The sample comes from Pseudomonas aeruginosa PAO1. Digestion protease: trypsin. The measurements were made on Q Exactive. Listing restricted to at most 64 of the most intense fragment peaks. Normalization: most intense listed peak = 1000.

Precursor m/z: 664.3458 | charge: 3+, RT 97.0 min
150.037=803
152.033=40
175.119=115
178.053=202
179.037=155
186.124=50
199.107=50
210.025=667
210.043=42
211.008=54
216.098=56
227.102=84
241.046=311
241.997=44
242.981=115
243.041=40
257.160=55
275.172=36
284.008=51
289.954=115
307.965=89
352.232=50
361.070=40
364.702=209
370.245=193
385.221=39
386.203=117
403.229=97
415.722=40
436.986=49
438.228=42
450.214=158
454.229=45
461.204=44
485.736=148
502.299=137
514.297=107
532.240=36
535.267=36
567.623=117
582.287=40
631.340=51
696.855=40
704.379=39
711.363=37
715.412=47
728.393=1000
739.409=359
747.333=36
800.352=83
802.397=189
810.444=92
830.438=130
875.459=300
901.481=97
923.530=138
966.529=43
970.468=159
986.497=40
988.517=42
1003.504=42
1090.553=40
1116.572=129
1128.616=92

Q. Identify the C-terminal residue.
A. Lysine, written K.

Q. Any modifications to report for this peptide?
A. No.

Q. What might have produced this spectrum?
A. AGKLPTFDASQFPEVQQK (confident, 99%)

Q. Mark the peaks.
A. 257.16 b3, 275.17 y2, 352.23 b4-18, 364.70 y6^2, 370.25 b4, 385.22 y3-18, 386.20 y3-17, 403.23 y3, 415.72 b8^2, 438.23 y7^2, 454.23 internal PEVQ, 461.20 internal PTFD, 502.30 y4, 532.24 internal PTFDA, 582.29 internal PEVQQ, 631.34 y5, 711.36 y6-17, 715.41 b7, 728.39 y6, 802.40 y14-18^2, 830.44 b8, 875.46 y7, 901.48 b9, 986.50 y8-17, 988.52 b10, 1003.50 y8, 1090.55 y9, 1116.57 b11

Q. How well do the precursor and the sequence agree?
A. Calc. m/z 664.3459, error -0.2 ppm.